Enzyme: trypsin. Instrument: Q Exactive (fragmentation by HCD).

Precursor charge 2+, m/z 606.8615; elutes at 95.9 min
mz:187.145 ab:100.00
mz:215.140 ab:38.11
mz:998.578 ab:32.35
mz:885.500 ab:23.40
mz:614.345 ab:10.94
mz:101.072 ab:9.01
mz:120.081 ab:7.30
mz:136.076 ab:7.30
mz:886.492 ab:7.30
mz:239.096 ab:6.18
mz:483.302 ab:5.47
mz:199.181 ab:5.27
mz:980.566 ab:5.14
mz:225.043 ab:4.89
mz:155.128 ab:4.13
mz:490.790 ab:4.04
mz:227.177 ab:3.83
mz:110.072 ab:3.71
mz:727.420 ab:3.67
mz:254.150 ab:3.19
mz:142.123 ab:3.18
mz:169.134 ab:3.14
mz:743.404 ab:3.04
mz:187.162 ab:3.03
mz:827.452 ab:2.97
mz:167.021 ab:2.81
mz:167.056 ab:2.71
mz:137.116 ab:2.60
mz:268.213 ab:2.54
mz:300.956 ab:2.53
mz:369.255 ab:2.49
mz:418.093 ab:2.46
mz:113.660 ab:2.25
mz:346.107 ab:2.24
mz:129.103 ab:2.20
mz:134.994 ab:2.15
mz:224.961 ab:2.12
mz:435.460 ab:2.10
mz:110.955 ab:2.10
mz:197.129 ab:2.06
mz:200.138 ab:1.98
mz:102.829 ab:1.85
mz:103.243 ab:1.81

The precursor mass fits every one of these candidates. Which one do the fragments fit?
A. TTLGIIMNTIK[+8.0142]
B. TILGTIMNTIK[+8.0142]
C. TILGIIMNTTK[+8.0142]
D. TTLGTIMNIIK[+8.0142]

Best fit: B
Looking at matched b and y ions, we get 6 for A, 9 for B, 4 for C and 2 for D.

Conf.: confident
Labelled peaks: 155.128 (y1+); 268.213 (y2+); 369.255 (y3+); 483.302 (y4+); 614.345 (y5+); 727.420 (y6+); 885.500 (y8+); 998.578 (y9+); 215.140 (b2+); 137.116 (y1-H2O+); 980.566 (y9-H2O+); 490.790 (y9-H2O++); 197.129 (b2-H2O+); 187.145 (a2+); 199.181 (internal IL-CO); 227.177 (internal IL)